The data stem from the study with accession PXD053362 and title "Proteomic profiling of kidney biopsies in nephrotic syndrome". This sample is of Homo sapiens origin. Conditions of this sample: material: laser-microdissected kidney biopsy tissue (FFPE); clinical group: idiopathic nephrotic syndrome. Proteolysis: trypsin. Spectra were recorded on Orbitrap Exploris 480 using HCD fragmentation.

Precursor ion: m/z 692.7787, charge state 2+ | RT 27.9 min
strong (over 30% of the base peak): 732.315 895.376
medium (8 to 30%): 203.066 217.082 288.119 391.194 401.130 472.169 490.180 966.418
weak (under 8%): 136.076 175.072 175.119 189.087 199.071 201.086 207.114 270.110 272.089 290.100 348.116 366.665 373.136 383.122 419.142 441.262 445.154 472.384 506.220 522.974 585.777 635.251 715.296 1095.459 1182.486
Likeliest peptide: SDSEAYPEDSER - very strong
Mods: none
Calculated monoisotopic mass: 1383.5426 Da
Mass error: +0.2 ppm
Matched intensity: 91%
Bond coverage: 8 of 11
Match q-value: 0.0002
Precursor neutral mass: 1383.543 Da
Cleavage: one end was not made by the enzyme
Order taken from the database: S1-D2, P7-E8, S10-E11
Peak annotations: 136.076 Imm-Y, 175.072 a2, 175.119 y1, 189.087 int SE-CO, 199.071 int SE-H2O, 201.086 int EA, 203.066 b2, 217.082 int SE, 270.110 int SEA-H2O, 272.089 b3-H2O, 288.119 int SEA, 290.100 b3, 366.665 y6++, 391.194 y3, 401.130 b4-H2O, 419.142 b4, 472.169 b5-H2O, 490.180 b5, 506.220 y4, 715.296 y6-NH3, 732.315 y6, 895.376 y7, 966.418 y8, 1095.459 y9, 1182.486 y10